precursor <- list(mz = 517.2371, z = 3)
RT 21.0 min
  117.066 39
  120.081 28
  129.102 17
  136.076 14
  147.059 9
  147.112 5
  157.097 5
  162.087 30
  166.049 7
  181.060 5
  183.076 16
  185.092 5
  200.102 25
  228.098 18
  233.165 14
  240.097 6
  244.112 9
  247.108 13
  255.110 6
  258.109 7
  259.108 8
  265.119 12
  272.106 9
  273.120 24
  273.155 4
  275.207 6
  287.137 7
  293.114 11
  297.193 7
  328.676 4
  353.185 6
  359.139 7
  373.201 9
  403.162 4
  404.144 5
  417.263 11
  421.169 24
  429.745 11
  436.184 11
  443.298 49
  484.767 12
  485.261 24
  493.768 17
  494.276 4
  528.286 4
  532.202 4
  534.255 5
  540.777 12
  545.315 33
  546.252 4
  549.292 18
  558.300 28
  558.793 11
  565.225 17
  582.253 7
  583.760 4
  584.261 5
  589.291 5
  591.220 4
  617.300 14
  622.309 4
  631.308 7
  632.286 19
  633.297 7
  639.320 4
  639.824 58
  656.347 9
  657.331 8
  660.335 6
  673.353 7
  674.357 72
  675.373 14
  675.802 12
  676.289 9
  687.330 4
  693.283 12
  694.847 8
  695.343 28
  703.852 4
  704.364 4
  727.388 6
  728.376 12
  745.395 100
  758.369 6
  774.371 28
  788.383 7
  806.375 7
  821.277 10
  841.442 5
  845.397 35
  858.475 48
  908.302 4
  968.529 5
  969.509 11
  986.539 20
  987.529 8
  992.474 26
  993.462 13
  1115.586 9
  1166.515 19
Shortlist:
1) AQSPC[+71.0371]FGDDDPAKK [90%]
Mods: propionamide on C5
Elemental formula: C65H100N18O24S
Theoretical neutral mass: 1548.6879 Da
Mass error: +1.0 ppm
Explained intensity: 20%
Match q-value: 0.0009
Protein match: Secernin-1 (Scrn1, Q6AY84)
Location: 320-333
Neutral mass: 1548.689 Da
Stretches of unproven order: A1-Q2, P11-A12
Peak labels:
imm. F 120.081
y1-H2O 129.102
y1 147.112
b2-NH3 183.076
b2 200.102
y2 275.207
b3 287.137
y4 443.298
y10^2+ 583.760
y10^2+ iso1 584.261
y11^2+ 632.286
y6 673.353
y12^2+ 675.802
y7 788.383
y8 845.397
y9 992.474
y10 1166.515

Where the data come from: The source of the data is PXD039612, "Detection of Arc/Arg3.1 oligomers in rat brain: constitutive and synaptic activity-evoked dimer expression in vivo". In terms of species, the sample is from Rattus norvegicus. Protease for the digest: trypsin. The peptide ions were fragmented by HCD; the mass spectrometer was Orbitrap Exploris 480.